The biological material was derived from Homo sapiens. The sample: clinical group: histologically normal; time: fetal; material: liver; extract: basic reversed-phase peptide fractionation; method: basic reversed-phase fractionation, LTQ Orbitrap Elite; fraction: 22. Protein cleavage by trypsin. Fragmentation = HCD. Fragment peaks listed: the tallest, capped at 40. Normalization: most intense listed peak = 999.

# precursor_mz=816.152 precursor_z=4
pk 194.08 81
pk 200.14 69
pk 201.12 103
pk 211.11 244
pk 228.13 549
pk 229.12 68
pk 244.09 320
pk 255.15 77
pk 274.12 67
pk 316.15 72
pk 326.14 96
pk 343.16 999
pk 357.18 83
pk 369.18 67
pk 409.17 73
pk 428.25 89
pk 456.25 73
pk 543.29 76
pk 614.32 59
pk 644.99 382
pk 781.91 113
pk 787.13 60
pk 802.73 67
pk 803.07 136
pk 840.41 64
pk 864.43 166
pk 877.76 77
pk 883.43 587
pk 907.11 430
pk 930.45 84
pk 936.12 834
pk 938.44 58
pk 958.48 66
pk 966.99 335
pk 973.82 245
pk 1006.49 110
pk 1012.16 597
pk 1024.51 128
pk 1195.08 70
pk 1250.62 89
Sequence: VQDLSAGGQGSLTDSGPERRPEGPGAQAPSSPR
Confidence: 0.90
Modifications: none
Formula: C133H217N45O51
Theoretical neutral mass: 3260.5770 Da
Explained intensity: 92%
Source protein: Alpha-taxilin (TXLNA, P40222)
Measured neutral mass: 3260.579 Da
Ion assignments: 543.29 (y(5)); 1024.51 (y(11)); 1250.62 (y(13)); 781.91 (y(15)(2+)); 966.99 (y(19)(2+)); 644.99 (y(19)(3+)); 802.73 (y(24)(3+)); 864.43 (y(26)(3+)); 936.12 (y(29)(3+)); 973.82 (y(30)(3+)); 1012.16 (y(31)(3+)); 228.13 (b(2)); 343.16 (b(3)); 456.25 (b(4)); 1006.49 (b(20)(2+)); 883.43 (b(27)(3+)); 907.11 (b(28)(3+)); 255.15 (y(2)-17); 958.48 (y(19)-17(2+)); 1195.08 (y(24)-17(2+)); 211.11 (b(2)-17); 326.14 (b(3)-17); 200.14 (a(2)); 428.25 (a(4)); 201.12 (internal-LS); 229.12 (internal-DL); 244.09 (internal-QD); 316.15 (internal-DLS); 357.18 (internal-QDL); 369.18 (internal-PSSP); 803.07 (y(24)(3+) isotope)